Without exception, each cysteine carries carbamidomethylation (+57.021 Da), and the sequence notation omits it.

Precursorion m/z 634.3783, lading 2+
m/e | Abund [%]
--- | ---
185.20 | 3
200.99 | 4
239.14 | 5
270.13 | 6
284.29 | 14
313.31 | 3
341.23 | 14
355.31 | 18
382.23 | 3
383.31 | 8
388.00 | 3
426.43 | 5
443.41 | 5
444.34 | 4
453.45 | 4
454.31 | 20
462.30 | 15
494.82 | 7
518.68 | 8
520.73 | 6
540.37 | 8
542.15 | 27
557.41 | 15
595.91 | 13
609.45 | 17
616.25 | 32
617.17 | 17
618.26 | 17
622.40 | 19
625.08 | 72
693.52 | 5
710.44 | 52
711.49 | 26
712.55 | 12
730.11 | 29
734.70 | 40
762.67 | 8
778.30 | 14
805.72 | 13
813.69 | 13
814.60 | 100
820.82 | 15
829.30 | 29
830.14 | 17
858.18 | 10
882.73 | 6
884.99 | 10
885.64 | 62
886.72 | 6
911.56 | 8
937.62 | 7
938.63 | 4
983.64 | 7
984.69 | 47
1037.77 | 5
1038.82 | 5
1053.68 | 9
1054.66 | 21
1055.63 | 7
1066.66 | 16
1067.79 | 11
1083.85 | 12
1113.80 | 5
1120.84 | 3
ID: IAVVAPTYAGGLK[+8.0142]
Confidence in the match: near certain, 99%
Calculated monoisotopic mass: 1266.7427 Da | Error: -0.5 ppm | Cleavages seen: 7 of 12 | Source protein: Iron compound ABC transporter, iron compound-binding protein (NWMN_2185, A0A0H3KA04) | Protein positions: 50-62 | Taxon: Staphylococcus aureus | Precursor neutral mass: 1266.742 Da | Residues whose order the peaks leave open: I1-A2, P6-Y8, G10-L12
Explained peaks: b2 (185.20) | b3 (284.29) | a4 (355.31) | y4 (382.23) | b4 (383.31) | a5 (426.43) | y9++ (443.41) | y5 (453.45) | b5 (454.31) | precursor-H2O++ (625.08) | y8 (814.60) | y9 (885.64) | b11-NH3 (983.64) | y10 (984.69) | y11-NH3 (1066.66) | y11-NH3 13C (1067.79) | y11 (1083.85) | b12 (1113.80)

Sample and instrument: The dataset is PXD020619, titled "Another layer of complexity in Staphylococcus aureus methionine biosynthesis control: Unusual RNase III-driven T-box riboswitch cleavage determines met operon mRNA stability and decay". Source organism: Staphylococcus aureus subsp. aureus str. Newman. Recorded for this sample: strain: Newman; material: cells; medium: chemically defined medium without methionine; treatment: methionine addition after methionine deprivation; dose: 10 mM methionine. The digestion used trypsin. Fragments were measured at unit resolution, so match them within 0.5 m/z.